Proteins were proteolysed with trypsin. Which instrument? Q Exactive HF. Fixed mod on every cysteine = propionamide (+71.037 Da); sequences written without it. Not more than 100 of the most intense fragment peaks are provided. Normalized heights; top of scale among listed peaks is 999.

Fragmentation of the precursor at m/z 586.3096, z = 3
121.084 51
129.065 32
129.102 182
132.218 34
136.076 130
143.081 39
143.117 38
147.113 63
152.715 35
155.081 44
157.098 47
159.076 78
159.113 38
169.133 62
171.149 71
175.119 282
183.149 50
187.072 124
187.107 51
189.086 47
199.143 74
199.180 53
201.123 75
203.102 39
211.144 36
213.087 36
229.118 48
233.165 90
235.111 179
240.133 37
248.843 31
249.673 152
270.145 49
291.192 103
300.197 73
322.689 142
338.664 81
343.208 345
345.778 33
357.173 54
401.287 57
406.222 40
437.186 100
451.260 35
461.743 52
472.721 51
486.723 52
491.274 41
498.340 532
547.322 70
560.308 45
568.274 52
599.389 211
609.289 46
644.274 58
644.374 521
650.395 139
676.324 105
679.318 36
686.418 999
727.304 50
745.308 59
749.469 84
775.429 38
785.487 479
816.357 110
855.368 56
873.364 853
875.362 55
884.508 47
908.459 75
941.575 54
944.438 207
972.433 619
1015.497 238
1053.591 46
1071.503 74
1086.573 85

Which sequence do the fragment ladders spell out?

A precursor at m/z 586.3096 with charge 3+ means a neutral mass of 1755.907 Da.

y series, read from the C-terminus, starting from water plus a proton (19.018):
y1 175.119: +156.101 = R
y3 401.287: +226.168 = a mass that would fit L/I + L/I
y4 498.340: +97.053 = P
y5 599.389: +101.049 = T
y6 686.418: +87.029 = S
y7 785.487: +99.069 = V
y(n) 941.575: +156.088 = a gap (could be R, or G + V, in either order)
Step from the last y ion to MH+: 815.34 = an unread stretch

From the N-terminus, the b series, with one proton (1.007) as its origin:
b(n) 745.308: +744.301 = an unread stretch
b(n) 873.364: +128.056 = a gap (could be Q, or A + G, in either order)
b(n) 972.433: +99.069 = V
b(n) 1071.503: +99.070 = V

From b 745.308, y 941.575 and the neutral mass: 71.04 = A
From b 873.364, y 941.575 and the neutral mass: 57.02 = G

What the steps support is [744.301]AGVVSTP[226.168]R; they leave the rest open.

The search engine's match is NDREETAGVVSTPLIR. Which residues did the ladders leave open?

744.301 Da is NDREET, whose residues add up to 744.304.
226.168 Da is LI, whose residues add up to 226.168.
Calculated mass 1755.912 Da; observed 1755.907 Da.

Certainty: near certain
Annotation: 175.119: y1, 401.287: y3, 498.340: y4, 249.673: y4++, 599.389: y5, 300.197: y5++, 686.418: y6, 785.487: y7, 941.575: y9, 745.308: b6, 873.364: b8, 437.186: b8++, 972.433: b9, 486.723: b9++, 1071.503: b10, 291.192: y5-H2O++, 727.304: b6-H2O, 944.438: a9, 129.065: AG internal, 129.102: GV-CO internal, 157.098: GV internal, 159.113: VS-CO internal, 171.149: VV-CO internal, 183.149: PL-CO internal, 187.107: VS internal, 189.086: ST internal, 199.143: VV internal, 211.144: PL internal